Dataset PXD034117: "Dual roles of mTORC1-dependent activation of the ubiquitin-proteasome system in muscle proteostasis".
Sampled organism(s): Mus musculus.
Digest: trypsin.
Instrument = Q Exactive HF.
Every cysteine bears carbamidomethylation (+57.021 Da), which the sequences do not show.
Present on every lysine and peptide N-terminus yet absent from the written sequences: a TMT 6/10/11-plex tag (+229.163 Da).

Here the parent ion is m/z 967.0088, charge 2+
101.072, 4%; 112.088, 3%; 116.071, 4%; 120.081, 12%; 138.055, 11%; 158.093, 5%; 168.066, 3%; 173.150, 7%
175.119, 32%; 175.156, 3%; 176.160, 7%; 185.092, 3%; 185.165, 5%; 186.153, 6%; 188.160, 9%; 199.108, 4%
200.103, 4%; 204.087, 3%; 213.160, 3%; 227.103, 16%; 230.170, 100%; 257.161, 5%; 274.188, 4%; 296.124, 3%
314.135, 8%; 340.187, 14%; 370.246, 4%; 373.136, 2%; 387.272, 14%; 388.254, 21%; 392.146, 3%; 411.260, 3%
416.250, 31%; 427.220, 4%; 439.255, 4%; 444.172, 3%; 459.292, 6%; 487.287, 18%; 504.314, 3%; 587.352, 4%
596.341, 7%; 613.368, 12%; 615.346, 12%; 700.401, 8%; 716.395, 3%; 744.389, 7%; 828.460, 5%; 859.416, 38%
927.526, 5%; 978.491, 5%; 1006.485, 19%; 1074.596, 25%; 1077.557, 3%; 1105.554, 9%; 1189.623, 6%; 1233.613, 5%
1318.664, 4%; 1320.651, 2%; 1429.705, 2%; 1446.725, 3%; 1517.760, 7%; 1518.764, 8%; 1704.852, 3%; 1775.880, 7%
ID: WAQEDFVQSPELVR
Probability correct: 99%
Theoretical neutral mass: 1931.9944 Da
Error: +4.5 ppm
Source protein: Ryanodine receptor 1 (Ryr1, E9PZQ0)
Neutral mass: 1932.003 Da
Order taken from the database: P10-E11
Assigned peaks:
101.072, 4% "Imm-Q"; 112.088, 3% "Imm-R-NH3"; 116.071, 4% "unknown"; 120.081, 12% "Imm-F"; 138.055, 11% "unknown"; 158.093, 5% "y1-NH3"; 168.066, 3% "unknown"; 173.150, 7% "unknown"
175.119, 32% "y1"; 175.156, 3% "unknown"; 176.160, 7% "unknown"; 185.092, 3% "internal SP"; 185.165, 5% "internal LV-CO"; 186.153, 6% "unknown"; 188.160, 9% "unknown"; 199.108, 4% "internal PE-CO"
200.103, 4% "internal AQ"; 204.087, 3% "unknown"; 213.160, 3% "internal LV"; 227.103, 16% "internal PE"; 230.170, 100% "tag ion"; 257.161, 5% "y2-NH3"; 274.188, 4% "y2"; 296.124, 3% "internal SPE-H2O"
314.135, 8% "internal SPE"; 340.187, 14% "internal PEL"; 370.246, 4% "y3-NH3"; 373.136, 2% "internal QED"; 387.272, 14% "y3"; 388.254, 21% "a1"; 392.146, 3% "internal EDF"; 411.260, 3% "unknown"
416.250, 31% "b1"; 427.220, 4% "internal SPEL"; 439.255, 4% "internal PELV"; 444.172, 3% "internal AQED"; 459.292, 6% "a2"; 487.287, 18% "b2"; 504.314, 3% "unknown"; 587.352, 4% "a3"
596.341, 7% "y5-NH3"; 613.368, 12% "y5"; 615.346, 12% "b3"; 700.401, 8% "y6"; 716.395, 3% "a4"; 744.389, 7% "b4"; 828.460, 5% "y7"; 859.416, 38% "b5"
927.526, 5% "y8"; 978.491, 5% "a6"; 1006.485, 19% "b6"; 1074.596, 25% "y9"; 1077.557, 3% "a7"; 1105.554, 9% "b7"; 1189.623, 6% "y10"; 1233.613, 5% "b8"
1318.664, 4% "y11"; 1320.651, 2% "b9"; 1429.705, 2% "y12-NH3"; 1446.725, 3% "y12"; 1517.760, 7% "y13"; 1518.764, 8% "y13 M+1"; 1704.852, 3% "unknown"; 1775.880, 7% "unknown"